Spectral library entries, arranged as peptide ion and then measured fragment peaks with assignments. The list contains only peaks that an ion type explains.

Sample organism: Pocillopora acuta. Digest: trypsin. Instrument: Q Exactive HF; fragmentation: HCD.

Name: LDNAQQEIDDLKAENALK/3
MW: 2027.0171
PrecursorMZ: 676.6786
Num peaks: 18
147.113 999 y1
201.123 594 a2
229.118 682 b2
260.196 265 y2
343.163 339 b3
414.202 239 b4
645.359 572 y6
679.865 239 y12^2
735.381 579 y13-NH3^2
743.891 281 y13^2
744.388 443 y13^2 13C
773.456 355 y7
798.921 285 y14-H2O^2
799.412 774 y14-NH3^2
843.439 283 y15^2
1116.593 479 y10
1229.674 327 y11
1358.703 292 y12
Conf.: 0.99

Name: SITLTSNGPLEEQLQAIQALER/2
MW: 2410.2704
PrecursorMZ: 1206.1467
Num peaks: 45
173.128 149 a2
175.119 253 y1
187.144 89 internal IT-CO
201.123 186 b2
215.139 166 internal IT
284.161 356 b3-H2O
298.176 108 internal TLT-H2O
302.171 370 b3
304.161 252 y2
316.188 97 internal TLT
340.188 60 internal PLE
397.247 230 b4-H2O
415.256 84 b4
417.246 251 y3
488.283 444 y4
498.295 119 b5-H2O
516.305 125 b5
585.327 71 b6-H2O
616.341 836 y5
699.370 65 b7-H2O
729.427 417 y6
756.392 64 b8-H2O
774.399 164 b8
800.464 621 y7
847.957 56 y15^2
911.500 65 y8-NH3
928.521 595 y8
1041.607 435 y9
1095.571 56 b11-H2O
1152.629 85 y10-NH3
1169.667 444 y10
1280.687 75 y11-H2O
1281.681 76 y11-NH3
1298.708 753 y11
1409.730 97 y12-H2O
1427.750 474 y12
1540.831 86 y13
1637.886 843 y14
1694.909 999 y15
1791.928 88 y16-NH3
1808.956 427 y16
1878.960 149 y17-NH3
1895.995 556 y17
1980.007 117 y18-NH3
1997.034 351 y18
Conf.: 0.99